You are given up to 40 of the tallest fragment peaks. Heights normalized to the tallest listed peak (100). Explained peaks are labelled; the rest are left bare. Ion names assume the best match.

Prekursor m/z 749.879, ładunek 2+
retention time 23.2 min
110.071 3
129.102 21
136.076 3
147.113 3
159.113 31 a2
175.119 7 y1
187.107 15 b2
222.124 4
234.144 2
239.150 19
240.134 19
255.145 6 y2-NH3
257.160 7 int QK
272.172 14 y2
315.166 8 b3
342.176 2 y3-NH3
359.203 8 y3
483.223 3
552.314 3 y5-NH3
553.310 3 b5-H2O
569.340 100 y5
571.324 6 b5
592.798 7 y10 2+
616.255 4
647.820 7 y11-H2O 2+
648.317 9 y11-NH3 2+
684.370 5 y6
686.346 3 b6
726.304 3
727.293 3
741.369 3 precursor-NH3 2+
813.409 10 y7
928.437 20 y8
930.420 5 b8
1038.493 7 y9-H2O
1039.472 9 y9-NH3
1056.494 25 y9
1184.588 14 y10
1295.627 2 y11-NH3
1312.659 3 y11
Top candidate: SVQKQDEDPLSPR (0.99)
Calculated monoisotopic mass: 1497.7423 Da | Matched intensity: 80% | Bonds covered: 10 of 12 | Source protein: Protein HBT1 (HBT1, Q07653) | Residues: 661-673 | Stretches of unproven order: S1-V2, P9-L10

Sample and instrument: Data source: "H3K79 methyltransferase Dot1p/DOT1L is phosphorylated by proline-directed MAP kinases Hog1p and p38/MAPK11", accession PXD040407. Sample species: Saccharomyces cerevisiae. Sample details: material: purified Dot1p protein (gel band). Digestion protease: trypsin. MS used: Q Exactive HF.